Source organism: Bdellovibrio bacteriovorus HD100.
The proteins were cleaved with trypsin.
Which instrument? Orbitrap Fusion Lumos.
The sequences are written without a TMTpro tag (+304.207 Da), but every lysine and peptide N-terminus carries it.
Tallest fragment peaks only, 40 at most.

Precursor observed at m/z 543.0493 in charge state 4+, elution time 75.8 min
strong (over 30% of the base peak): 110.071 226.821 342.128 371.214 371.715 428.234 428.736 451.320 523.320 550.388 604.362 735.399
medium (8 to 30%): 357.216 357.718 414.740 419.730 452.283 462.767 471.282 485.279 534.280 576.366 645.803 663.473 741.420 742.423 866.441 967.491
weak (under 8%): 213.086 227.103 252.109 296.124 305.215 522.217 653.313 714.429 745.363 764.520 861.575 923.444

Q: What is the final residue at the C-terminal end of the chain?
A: Lysine, written K.

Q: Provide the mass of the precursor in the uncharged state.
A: 2168.168 Da = 4 × (m/z − 1.00728).

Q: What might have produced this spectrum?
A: FAPDMTPEDPTIVK [99%]

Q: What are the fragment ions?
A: 451.32 = y(1), 735.40 = b(4), 550.39 = y(2), 523.32 = b(2), 342.13 = internal PED, 866.44 = b(5), 452.28 = b(1), 967.49 = b(6), 663.47 = y(3), 861.58 = y(5), 653.31 = internal PEDPTI, 305.22 = intact tag, 764.52 = y(4)

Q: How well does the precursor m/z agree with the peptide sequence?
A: Computed m/z 543.0494, giving -0.2 ppm error.

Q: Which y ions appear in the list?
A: y1, y2, y3, y4 and y5.

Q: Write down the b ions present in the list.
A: b1, b2, b4, b5 and b6.